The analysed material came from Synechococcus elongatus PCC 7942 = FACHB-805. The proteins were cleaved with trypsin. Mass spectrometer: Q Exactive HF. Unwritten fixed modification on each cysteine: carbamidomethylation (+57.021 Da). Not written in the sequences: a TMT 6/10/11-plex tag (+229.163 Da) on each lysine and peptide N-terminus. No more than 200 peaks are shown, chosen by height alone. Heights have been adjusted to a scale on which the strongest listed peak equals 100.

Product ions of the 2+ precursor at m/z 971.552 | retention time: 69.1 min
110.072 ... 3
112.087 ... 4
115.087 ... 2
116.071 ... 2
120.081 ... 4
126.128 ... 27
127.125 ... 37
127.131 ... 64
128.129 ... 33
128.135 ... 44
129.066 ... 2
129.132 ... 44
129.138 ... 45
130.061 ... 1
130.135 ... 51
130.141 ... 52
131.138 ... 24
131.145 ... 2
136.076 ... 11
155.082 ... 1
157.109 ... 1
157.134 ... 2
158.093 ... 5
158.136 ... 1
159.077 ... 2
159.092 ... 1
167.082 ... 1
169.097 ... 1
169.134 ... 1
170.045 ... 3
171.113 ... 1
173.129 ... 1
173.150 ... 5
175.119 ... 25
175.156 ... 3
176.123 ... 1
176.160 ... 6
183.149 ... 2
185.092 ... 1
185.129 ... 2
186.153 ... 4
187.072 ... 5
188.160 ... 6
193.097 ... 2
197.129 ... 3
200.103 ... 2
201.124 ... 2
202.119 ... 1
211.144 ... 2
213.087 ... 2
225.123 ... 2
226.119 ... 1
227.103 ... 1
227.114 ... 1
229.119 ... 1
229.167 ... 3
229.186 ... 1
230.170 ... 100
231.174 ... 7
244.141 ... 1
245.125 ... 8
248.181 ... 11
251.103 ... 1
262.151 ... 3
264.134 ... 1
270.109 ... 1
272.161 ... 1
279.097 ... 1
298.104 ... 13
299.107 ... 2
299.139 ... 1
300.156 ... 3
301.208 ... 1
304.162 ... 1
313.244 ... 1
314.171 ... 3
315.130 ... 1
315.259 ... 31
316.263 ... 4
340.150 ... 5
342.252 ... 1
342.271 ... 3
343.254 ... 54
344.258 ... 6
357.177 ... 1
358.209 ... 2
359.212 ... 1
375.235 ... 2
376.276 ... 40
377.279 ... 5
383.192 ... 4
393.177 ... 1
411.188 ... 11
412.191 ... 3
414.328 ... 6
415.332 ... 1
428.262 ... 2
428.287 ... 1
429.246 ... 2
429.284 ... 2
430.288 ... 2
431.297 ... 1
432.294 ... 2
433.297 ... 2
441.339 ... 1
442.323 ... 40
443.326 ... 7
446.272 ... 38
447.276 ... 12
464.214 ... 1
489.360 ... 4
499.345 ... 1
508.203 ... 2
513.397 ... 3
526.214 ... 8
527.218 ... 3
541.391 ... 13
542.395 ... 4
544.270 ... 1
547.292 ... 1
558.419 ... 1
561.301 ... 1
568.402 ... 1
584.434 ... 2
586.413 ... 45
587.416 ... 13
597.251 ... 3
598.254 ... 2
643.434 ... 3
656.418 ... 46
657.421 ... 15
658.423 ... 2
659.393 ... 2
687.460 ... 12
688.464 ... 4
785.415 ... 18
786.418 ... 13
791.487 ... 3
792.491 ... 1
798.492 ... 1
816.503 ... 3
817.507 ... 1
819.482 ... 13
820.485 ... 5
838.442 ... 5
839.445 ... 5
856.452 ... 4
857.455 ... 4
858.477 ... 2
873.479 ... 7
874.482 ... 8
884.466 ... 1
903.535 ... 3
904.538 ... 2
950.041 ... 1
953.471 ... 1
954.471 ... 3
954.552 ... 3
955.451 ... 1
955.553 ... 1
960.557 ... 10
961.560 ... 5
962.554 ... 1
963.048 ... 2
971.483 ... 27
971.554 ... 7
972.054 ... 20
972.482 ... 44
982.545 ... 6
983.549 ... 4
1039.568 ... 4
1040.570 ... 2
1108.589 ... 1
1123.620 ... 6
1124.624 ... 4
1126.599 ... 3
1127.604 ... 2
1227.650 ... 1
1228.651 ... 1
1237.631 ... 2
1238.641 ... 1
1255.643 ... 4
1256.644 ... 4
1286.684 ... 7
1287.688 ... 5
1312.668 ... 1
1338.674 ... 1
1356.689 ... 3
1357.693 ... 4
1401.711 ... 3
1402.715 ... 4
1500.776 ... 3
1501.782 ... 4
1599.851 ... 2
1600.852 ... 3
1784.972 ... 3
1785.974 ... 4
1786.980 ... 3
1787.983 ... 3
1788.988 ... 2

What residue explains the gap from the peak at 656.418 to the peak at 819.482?
They sit 163.064 apart, and that matches tyrosine (Y) (residue mass 163.063).

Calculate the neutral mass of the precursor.
1941.089 Da, found by subtracting 1.00728 from the m/z and multiplying the difference by 2.

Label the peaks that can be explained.
230.17 cleaved tag, 127.13 reporter ion, 343.25 b1, 130.14 reporter ion, 130.14 reporter ion, 656.42 b4, 586.41 y3, 129.14 reporter ion, 128.14 reporter ion, 129.13 reporter ion, 442.32 b2, 376.28 y1, 127.13 reporter ion, 128.13 reporter ion, 315.26 a1, 126.13 reporter ion, 131.14 reporter ion, 657.42 b4 iso1, 587.42 y3 iso1, 819.48 b5, 541.39 b3, 687.46 y4, 136.08 Imm-Y, 960.56 y7, 443.33 b2 iso1, 971.55 precursor(2+), 1286.68 y9, 231.17 cleaved tag iso1, 344.26 b1 iso1, 982.55 b6, 414.33 a2, 1123.62 y8, 820.49 b5 iso1, 961.56 y7 iso1, 1287.69 y9 iso1, 377.28 y1 iso1, 688.46 y4 iso1, 316.26 a1 iso1, 1255.64 b9, 1402.72 y10 iso1, 1501.78 y11 iso1, 1124.62 y8 iso1, 542.40 b3 iso1, 1039.57 b7, 1256.64 b9 iso1, 983.55 b6 iso1, 489.36 y2, 1357.69 b10 iso1, 791.49 a5, 1356.69 b10, 1401.71 y10, 1600.85 y12 iso1, 903.54 y6, 513.40 a3, 314.17 internal VVD, 1126.60 b8, 816.50 y5, 1500.78 y11, 954.55 a6, 1599.85 y12, 183.15 internal PL-28, 1040.57 b7 iso1, 1127.60 b8 iso1, 211.14 internal PL, 904.54 y6 iso1, 131.15 reporter ion, 658.42 b4 iso2, 1237.63 b9-18, 792.49 a5 iso1, 817.51 y5 iso1, 1238.64 b9-18 iso1, 415.33 a2 iso1, 1338.67 b10-18, 955.55 a6 iso1, 1108.59 b8-18, 798.49 y5-18, 279.10 internal DY, 1227.65 a9, 251.10 internal DY-28, 568.40 y3-18, 1228.65 a9 iso1

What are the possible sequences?
IVVDYYGSETPLK, very high, 99%

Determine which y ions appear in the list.
y1, y2, y3, y4, y5, y6, y7, y8, y9, y10, y11 and y12.